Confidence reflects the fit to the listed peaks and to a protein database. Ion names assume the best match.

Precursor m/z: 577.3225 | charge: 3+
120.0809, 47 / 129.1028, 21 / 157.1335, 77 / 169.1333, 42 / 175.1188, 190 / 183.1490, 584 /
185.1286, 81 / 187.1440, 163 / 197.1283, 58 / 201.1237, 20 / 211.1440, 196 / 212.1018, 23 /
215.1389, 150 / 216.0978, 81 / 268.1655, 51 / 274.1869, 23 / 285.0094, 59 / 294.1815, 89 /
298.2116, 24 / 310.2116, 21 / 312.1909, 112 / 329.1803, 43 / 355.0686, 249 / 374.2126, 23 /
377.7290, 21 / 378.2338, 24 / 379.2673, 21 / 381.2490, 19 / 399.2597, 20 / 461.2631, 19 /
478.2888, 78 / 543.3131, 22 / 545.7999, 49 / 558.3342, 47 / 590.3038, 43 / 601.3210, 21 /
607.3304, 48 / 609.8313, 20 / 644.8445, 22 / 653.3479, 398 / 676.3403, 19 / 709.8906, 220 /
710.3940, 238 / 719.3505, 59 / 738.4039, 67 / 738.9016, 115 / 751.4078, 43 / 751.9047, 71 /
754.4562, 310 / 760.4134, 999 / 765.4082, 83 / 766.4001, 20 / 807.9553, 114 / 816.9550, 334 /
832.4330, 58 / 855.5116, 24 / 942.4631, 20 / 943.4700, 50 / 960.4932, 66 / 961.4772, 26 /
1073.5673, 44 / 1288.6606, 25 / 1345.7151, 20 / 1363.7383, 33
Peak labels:
175.1188,y1
478.2888,y3
607.3304,y4
545.7999,y8++
609.8313,y9++
653.3479,y10++
709.8906,y11++
760.4134,y12++
816.9550,y13++
211.1440,b2
312.1909,b3
461.2631,y3-NH3
590.3038,y4-NH3
719.3505,y5-NH3
832.4330,y6-NH3
960.4932,y7-NH3
1073.5673,y8-NH3
601.3210,y9-NH3++
1288.6606,y10-NH3
751.4078,y12-H2O++
751.9047,y12-NH3++
807.9553,y13-H2O++
294.1815,b3-H2O
183.1490,a2
187.1440,internal LT-CO
197.1283,internal LT-H2O
201.1237,internal IS
215.1389,internal LT
216.0978,internal SQ
329.1803,internal ISQ
120.0809,Imm-F
710.3940,y11++ 13C
Possible identities:
#1 PLTISQLQIEEFRR (prob. 0.99)
Formula: C77H128N22O23 | Monoisotopic mass: 1728.9523 Da | Intensity explained: 74% | Cleavages seen: 9 of 13 | Taxon: Homo sapiens

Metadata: The sample analysed here came from Homo sapiens. Frag. method: HCD.